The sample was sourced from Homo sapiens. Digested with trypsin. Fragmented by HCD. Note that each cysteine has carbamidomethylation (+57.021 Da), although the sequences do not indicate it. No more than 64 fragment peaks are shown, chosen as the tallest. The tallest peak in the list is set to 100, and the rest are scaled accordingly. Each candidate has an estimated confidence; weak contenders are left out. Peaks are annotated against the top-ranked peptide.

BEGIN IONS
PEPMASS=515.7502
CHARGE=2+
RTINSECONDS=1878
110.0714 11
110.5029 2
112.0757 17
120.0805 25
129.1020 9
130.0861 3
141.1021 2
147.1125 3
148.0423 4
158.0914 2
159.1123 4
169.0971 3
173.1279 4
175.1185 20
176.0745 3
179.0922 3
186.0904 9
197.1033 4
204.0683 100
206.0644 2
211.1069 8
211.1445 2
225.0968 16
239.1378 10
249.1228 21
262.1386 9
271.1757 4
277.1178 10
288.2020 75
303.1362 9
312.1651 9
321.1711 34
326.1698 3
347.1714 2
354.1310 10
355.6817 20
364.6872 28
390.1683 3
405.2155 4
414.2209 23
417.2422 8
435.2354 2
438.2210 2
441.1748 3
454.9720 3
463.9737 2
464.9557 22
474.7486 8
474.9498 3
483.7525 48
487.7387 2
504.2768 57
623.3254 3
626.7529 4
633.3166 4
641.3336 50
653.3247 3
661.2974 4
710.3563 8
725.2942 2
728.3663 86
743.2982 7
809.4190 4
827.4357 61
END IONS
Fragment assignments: 110.07: Imm-H, 158.09: y1-NH3, 175.12: y1, 197.10: internal SH-CO, 225.10: internal SH, 239.14: b2-CH4SO, 271.18: y2-NH3, 288.20: y2, 303.14: b2, 312.17: y5-H2O²⁺, 321.17: y5²⁺, 326.17: b3-CH4SO, 355.68: y6-H2O²⁺, 364.69: y6²⁺, 390.17: b3, 417.24: y3, 441.17: internal SHSE, 483.75: p-CH4SO²⁺, 504.28: y4, 623.33: y5-H2O, 641.33: y5, 710.36: y6-H2O, 725.29: b6-H2O, 728.37: y6, 743.30: b6
Suggested sequence: [Acetyl]-M[Oxidation]ISHSELR
How sure: 0.99
Modifications: acetylation on the N-terminus and oxidation on M1 | Elemental formula: C42H71N13O15S | Calculated monoisotopic mass: 1029.4913 Da | From protein: Putative phosphoserine phosphatase-like protein (PSPHP1, O15172) | Taxon: Homo sapiens | Neutral mass: 1029.486 Da